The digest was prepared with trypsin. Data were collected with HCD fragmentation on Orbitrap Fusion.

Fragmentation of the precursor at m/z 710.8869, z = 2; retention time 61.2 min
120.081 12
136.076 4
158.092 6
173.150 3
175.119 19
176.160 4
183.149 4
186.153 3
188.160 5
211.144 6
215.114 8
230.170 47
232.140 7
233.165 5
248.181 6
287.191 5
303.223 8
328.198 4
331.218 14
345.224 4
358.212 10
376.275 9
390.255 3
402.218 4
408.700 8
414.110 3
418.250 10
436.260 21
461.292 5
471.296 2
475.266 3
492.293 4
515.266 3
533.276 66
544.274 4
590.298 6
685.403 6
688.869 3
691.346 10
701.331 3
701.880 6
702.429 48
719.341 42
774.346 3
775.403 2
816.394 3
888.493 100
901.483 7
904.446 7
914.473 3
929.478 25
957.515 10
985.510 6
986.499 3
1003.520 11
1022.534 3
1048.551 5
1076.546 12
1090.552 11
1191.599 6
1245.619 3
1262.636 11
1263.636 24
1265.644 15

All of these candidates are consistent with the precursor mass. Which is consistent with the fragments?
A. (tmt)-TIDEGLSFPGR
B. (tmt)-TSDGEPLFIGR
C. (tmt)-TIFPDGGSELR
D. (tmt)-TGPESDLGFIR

Answer: B ((tmt)-TSDGEPLFIGR).

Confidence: 0.99
Fragment assignments:
888.493 → y8
533.276 → b3
702.429 → y6
230.170 → whole tag
719.341 → b5
929.478 → b7
175.119 → y1
331.218 → b1
120.081 → imm. F
1076.546 → b8
1003.520 → y9
1090.552 → y10
691.346 → a5
358.212 → PLF internal
418.250 → b2
303.223 → a1
215.114 → y2-NH3
232.140 → y2
901.483 → a7
211.144 → PL internal
985.510 → y9-H2O
590.298 → b4
158.092 → y1-NH3
701.880 → p-H2O 2+
685.403 → y6-NH3
1048.551 → a8
492.293 → y4
345.224 → y3
183.149 → PL-CO internal
328.198 → y3-NH3
475.266 → y4-NH3
986.499 → y9-NH3
390.255 → a2
515.266 → b3-H2O
701.331 → b5-H2O
816.394 → b6
471.296 → PLFI internal